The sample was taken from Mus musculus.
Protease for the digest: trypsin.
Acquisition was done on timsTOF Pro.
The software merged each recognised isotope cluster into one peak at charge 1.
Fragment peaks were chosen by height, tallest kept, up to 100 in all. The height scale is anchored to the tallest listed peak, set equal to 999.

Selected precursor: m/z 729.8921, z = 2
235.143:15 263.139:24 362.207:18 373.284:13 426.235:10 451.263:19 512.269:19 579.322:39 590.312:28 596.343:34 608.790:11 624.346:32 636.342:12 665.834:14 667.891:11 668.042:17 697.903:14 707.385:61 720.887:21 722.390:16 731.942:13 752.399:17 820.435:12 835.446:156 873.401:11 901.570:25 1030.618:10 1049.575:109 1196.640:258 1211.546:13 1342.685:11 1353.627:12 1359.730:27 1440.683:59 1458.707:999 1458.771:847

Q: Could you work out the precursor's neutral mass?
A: 1457.770 Da, i.e. (m/z − 1.00728) × 2.

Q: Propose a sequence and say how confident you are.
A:
#1 VYFK[hydroxyisobutyryl]QQQYLR - very likely, 90%

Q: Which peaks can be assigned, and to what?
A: y3 (451.263) | y4 (579.322) | y5 (707.385) | y6 (835.446) | y7 (1049.575) | y8 (1196.640) | y9 (1359.730) | b2 (263.139) | b4 (624.346) | b5 (752.399) | y8-NH3(2+) (590.312) | y9-NH3 (1342.685) | a2 (235.143) | a4 (596.343) | p-H2O(2+) (720.887) | p (1458.771)

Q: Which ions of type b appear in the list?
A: b2, b4 and b5.